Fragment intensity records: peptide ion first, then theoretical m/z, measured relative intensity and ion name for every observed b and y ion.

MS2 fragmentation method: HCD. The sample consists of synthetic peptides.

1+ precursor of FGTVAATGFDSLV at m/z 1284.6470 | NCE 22
405.213 Th / 2.1 <b4>
476.250 Th / 8.0 <b5>
547.287 Th / 17.7 <b6>
637.319 Th / 10.5 <y6>
648.335 Th / 40.4 <b7>
705.357 Th / 20.4 <b8>
738.367 Th / 80.9 <y7>
809.404 Th / 60.2 <y8>
852.425 Th / 42.1 <b9>
880.441 Th / 45.5 <y9>
967.452 Th / 83.8 <b10>
979.509 Th / 9.2 <y10>
1054.484 Th / 58.7 <b11>
1080.557 Th / 4.9 <y11>
1167.568 Th / 100.0 <b12>

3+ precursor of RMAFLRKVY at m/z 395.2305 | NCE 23
182.081 Th / 46.6 <y1>
281.150 Th / 3.9 <y2>
288.149 Th / 1.4 <b2>
310.173 Th / 1.1 <b5^2>
339.719 Th / 1.5 <y5^2>
359.186 Th / 8.4 <b3>
388.223 Th / 5.6 <b6^2>
409.245 Th / 1.3 <y3>
413.253 Th / 1.2 <y6^2>
448.771 Th / 0.5 <y7^2>
452.271 Th / 46.9 <b7^2>
501.805 Th / 100.0 <b8^2>
506.254 Th / 8.7 <b4>
514.292 Th / 2.0 <y8^2>
565.346 Th / 3.2 <y4>
678.430 Th / 3.2 <y5>
825.498 Th / 0.8 <y6>
896.535 Th / 1.0 <y7>

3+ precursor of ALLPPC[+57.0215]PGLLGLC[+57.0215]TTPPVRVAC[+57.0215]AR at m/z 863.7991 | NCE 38
175.119 Th / 22.1 <y1>
185.128 Th / 38.2 <b2>
246.156 Th / 2.9 <y2>
298.213 Th / 4.4 <b3>
477.224 Th / 3.7 <y4>
513.287 Th / 11.5 <y9^2>
563.811 Th / 2.8 <y10^2>
576.292 Th / 3.4 <y5>
614.335 Th / 4.9 <y11^2>
694.350 Th / 15.4 <y12^2>
750.892 Th / 4.3 <y13^2>
779.403 Th / 34.9 <y14^2>
835.945 Th / 29.6 <y15^2>
892.487 Th / 6.5 <y16^2>
920.998 Th / 12.8 <y17^2>
969.524 Th / 100.0 <y18^2>
1025.567 Th / 4.3 <y9>
1049.540 Th / 18.1 <y19^2>
1098.066 Th / 32.2 <y20^2>
1146.592 Th / 25.1 <y21^2>
1227.663 Th / 2.5 <y11>

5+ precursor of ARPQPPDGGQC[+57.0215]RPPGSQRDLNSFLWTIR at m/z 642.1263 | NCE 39
175.119 Th / 33.3 <y1>
227.132 Th / 3.0 <b4^2>
228.146 Th / 28.7 <b2>
275.658 Th / 8.8 <b5^2>
288.169 Th / 1.1 <y4^2>
288.203 Th / 5.4 <y2>
325.198 Th / 12.8 <b3>
389.251 Th / 14.8 <y3>
410.209 Th / 0.9 <b8^2>
453.257 Th / 100.0 <b4>
550.310 Th / 1.8 <b5>
575.324 Th / 22.2 <y9^2>
575.330 Th / 22.2 <y4>
597.316 Th / 0.7 <y15^3>
648.319 Th / 1.1 <b18^3>
660.815 Th / 1.7 <b12^2>
686.661 Th / 1.3 <b19^3>
688.414 Th / 9.0 <y5>
710.888 Th / 0.7 <y11^2>
724.356 Th / 0.7 <b20^3>
735.044 Th / 3.0 <y18^3>
762.370 Th / 7.5 <b21^3>
762.389 Th / 7.5 <b7>
777.731 Th / 2.0 <y19^3>
786.378 Th / 0.9 <b15^2>
791.381 Th / 3.9 <b22^3>
796.738 Th / 1.8 <y20^3>
815.745 Th / 18.7 <y21^3>
818.434 Th / 1.0 <y13^2>
819.411 Th / 1.8 <b8>
835.482 Th / 2.1 <y6>
840.403 Th / 1.8 <b23^3>
846.944 Th / 1.2 <y14^2>
854.087 Th / 9.0 <y22^3>
886.438 Th / 12.4 <y23^3>
895.471 Th / 3.1 <y15^2>
918.789 Th / 1.2 <y24^3>
922.515 Th / 3.4 <y7>
943.997 Th / 11.7 <y16^2>
971.974 Th / 1.0 <b18^2>
1036.557 Th / 3.1 <y8>
1149.641 Th / 2.6 <y9>
1264.668 Th / 2.0 <y10>

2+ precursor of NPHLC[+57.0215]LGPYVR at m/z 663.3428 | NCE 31
175.119 Th / 11.2 <y1>
212.103 Th / 1.2 <b2>
274.187 Th / 0.7 <y2>
349.162 Th / 6.9 <b3>
445.221 Th / 2.1 <b8^2>
462.246 Th / 1.9 <b4>
534.303 Th / 4.8 <y4>
557.795 Th / 100.0 <y9^2>
591.325 Th / 17.1 <y5>
606.321 Th / 11.3 <y10^2>
704.409 Th / 15.8 <y6>
864.440 Th / 68.8 <y7>
977.524 Th / 58.9 <y8>
1114.583 Th / 13.3 <y9>